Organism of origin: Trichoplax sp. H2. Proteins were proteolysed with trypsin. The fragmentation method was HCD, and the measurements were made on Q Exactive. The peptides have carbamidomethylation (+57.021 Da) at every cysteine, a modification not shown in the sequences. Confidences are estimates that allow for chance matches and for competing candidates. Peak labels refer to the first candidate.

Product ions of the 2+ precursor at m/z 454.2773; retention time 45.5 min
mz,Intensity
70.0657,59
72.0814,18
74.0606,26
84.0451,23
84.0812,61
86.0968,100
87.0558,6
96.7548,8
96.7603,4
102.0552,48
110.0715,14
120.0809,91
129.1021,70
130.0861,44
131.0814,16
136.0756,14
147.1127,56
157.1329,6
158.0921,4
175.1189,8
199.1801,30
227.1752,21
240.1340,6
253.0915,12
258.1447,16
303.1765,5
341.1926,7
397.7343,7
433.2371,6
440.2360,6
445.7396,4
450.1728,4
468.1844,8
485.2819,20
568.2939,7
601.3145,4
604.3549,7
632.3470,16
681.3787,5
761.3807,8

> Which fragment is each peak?
86.10 [Imm-L/I], 199.18 [a2], 84.05 [Imm-Q-17], 227.18 [b2], 110.07 [Imm-H], 175.12 [y1], 397.73 [y6^2], 341.19 [y5^2], 568.29 [y4], 440.24 [y3], 681.38 [y5], 303.18 [y2], 158.09 [y1-17]

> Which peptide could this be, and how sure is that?
ILIQHQR
Est. probability: 99%